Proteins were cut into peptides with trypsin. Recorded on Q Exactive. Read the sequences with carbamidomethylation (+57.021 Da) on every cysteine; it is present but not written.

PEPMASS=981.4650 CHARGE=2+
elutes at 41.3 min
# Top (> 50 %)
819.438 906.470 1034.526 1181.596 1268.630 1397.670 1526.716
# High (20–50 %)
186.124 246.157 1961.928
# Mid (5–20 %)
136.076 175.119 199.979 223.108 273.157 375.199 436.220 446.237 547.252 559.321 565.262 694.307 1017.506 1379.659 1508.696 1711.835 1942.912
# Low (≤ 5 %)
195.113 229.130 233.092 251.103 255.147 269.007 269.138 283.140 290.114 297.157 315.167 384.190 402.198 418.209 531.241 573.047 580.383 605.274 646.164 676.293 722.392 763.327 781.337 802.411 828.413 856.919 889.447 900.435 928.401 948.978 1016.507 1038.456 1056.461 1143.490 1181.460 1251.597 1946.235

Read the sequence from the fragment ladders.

Since the precursor at m/z 981.4650 has charge 2+, its neutral mass is 1960.915 Da.

y series | from C-terminus | start H2O + H+ (19.018):
y1 175.119: +156.101 = R
y2 246.157: +71.038 = A
y3 375.199: +129.042 = E
y4 446.237: +71.038 = A
y5 559.321: +113.084 = L/I
y7 819.438: +260.117 = a gap, perhaps L/I + M(+15.99), or P + Y
y8 906.470: +87.032 = S
y9 1034.526: +128.056 = Q
y10 1181.596: +147.070 = F
y11 1268.630: +87.034 = S
y12 1397.670: +129.040 = E
y13 1526.716: +129.046 = E
y15 1711.835: +185.119 = a gap, perhaps G + K
Between the last y ion and the whole peptide (MH+): 250.09 = a gap, perhaps S + Y

b-ion series, N-terminus onward, starting at 1.007 (a proton):
b2 251.103: +250.096 = a gap, perhaps S + Y
b4 436.220: +185.117 = a gap, perhaps G + K
b5 565.262: +129.042 = E
b6 694.307: +129.045 = E
b7 781.337: +87.030 = S
b8 928.401: +147.064 = F
b9 1056.461: +128.060 = Q
b10 1143.490: +87.029 = S

Result: <gap 250.096><gap 185.117>EESFQS<gap 260.117>LAEAR, incomplete where a mass is shown. Any L could be I.

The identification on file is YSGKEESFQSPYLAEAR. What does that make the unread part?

- YS: calculated 250.095, observed 250.096
- GK: calculated 185.116, observed 185.117
- PY: calculated 260.116, observed 260.117
The peptide's calculated mass is 1960.917 Da.

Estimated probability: 0.99
Peak annotations:
m/z 175.119: y1
m/z 246.157: y2
m/z 375.199: y3
m/z 446.237: y4
m/z 559.321: y5
m/z 819.438: y7
m/z 906.470: y8
m/z 1034.526: y9
m/z 1181.596: y10
m/z 1268.630: y11
m/z 1397.670: y12
m/z 1526.716: y13
m/z 1711.835: y15
m/z 251.103: b2
m/z 436.220: b4
m/z 565.262: b5
m/z 694.307: b6
m/z 781.337: b7
m/z 928.401: b8
m/z 1056.461: b9
m/z 1143.490: b10
m/z 229.130: y2-17
m/z 802.411: y7-17
m/z 889.447: y8-17
m/z 1017.506: y9-17
m/z 1251.597: y11-17
m/z 1379.659: y12-18
m/z 1508.696: y13-18
m/z 233.092: b2-18
m/z 290.114: b3-18
m/z 418.209: b4-18
m/z 547.252: b5-18
m/z 676.293: b6-18
m/z 763.327: b7-18
m/z 1038.456: b9-18
m/z 223.108: a2
m/z 1961.928: precursor
m/z 186.124: int GK
m/z 255.147: int SGK-18
m/z 273.157: int SGK
m/z 297.157: int GKE-18
m/z 315.167: int GKE
m/z 402.198: int SGKE
m/z 136.076: immonium Y